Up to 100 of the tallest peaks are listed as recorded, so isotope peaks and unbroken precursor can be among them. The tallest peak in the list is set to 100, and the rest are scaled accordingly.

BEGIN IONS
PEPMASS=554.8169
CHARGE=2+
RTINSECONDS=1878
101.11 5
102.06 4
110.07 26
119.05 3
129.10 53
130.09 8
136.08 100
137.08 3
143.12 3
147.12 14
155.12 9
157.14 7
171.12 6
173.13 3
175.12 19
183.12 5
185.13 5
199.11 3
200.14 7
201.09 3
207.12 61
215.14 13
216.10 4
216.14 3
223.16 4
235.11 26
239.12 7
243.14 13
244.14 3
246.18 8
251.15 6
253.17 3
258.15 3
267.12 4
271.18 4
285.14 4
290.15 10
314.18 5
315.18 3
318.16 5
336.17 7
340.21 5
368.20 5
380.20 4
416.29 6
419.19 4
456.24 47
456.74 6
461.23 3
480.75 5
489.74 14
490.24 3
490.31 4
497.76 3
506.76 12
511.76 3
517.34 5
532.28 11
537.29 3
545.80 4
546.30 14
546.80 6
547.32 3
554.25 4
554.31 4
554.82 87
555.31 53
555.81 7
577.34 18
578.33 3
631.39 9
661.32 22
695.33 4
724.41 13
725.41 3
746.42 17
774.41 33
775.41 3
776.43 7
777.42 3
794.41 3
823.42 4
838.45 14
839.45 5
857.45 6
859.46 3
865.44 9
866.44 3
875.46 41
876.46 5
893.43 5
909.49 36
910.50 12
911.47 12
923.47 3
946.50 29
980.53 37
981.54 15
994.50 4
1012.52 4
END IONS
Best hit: KAANFSTLTR [confident]
Mods: none; Formula: C48H81N15O15; Monoisotopic mass: 1107.6037 Da; Error: +14.0 ppm; Bonds covered: 7 of 9; Source protein: Polyisoprenyl-teichoic acid--peptidoglycan teichoic acid transferase TagU (tagU, A0AAW8R9A5); Position in protein: 222-231; Organism: Carnobacterium divergens; Neutral mass: 1107.619 Da
Annotated peaks:
101.11  a1
175.12  y1
183.12  b2-NH3
200.14  b2
253.17  b3-H2O
271.18  b3
368.20  b4-NH3
490.31  y4
546.30  parent-NH3++
546.80  parent-NH3++ M+1
554.82  parent++
577.34  y5
724.41  y6
725.41  y6 M+1
838.45  y7
909.49  y8
910.50  y8 M+1
980.53  y9
981.54  y9 M+1

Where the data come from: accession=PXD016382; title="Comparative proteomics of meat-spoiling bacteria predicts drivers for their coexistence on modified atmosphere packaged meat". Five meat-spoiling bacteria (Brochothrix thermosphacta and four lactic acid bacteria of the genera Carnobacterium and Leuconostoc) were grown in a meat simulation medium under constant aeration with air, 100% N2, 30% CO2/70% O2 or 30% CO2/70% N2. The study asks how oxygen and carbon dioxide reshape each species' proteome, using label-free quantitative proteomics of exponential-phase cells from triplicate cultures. Sample conditions: material: bacterial cells; medium: meat simulation medium; time: exponential growth phase. The sample was digested using trypsin. Mass spectrometer: Q Exactive HF-X. Fragmentation method: HCD.